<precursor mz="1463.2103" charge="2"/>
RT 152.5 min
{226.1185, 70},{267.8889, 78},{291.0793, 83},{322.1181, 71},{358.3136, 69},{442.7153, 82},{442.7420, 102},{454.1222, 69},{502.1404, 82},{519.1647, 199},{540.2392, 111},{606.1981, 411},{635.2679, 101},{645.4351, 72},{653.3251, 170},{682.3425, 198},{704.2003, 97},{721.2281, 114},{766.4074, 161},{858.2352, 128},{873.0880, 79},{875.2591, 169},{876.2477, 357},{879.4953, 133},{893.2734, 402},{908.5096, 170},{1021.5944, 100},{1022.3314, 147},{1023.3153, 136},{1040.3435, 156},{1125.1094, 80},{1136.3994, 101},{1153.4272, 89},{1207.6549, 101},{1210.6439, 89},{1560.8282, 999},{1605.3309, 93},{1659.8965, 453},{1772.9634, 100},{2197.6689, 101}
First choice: C[Pyro-carbamidomethyl]FNNSDGDFLIVPQQGEILITTEFGK
How sure: 40%
Neutral mass: 2924.406 Da
Fragment matches: 682.34 y6; 908.51 y8; 1021.59 y9; 1207.65 y11; 1560.83 y14; 1659.90 y15; 291.08 b2; 519.16 b4; 606.20 b5; 721.23 b6; 893.27 b8; 1040.34 b9; 1153.43 b10; 502.14 b4-NH3; 704.20 b6-NH3; 875.26 b8-H2O; 876.25 b8-NH3; 1022.33 b9-H2O; 1023.32 b9-NH3; 1136.40 b10-NH3; 226.12 int. PQ; 540.24 int. PQQGE; 653.33 int. PQQGEI

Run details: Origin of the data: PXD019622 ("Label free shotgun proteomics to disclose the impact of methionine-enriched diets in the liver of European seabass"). Taxonomy: Dicentrarchus labrax. The sample: material: liver; time: 85 days of feeding. Digested with trypsin. Run on Q Exactive.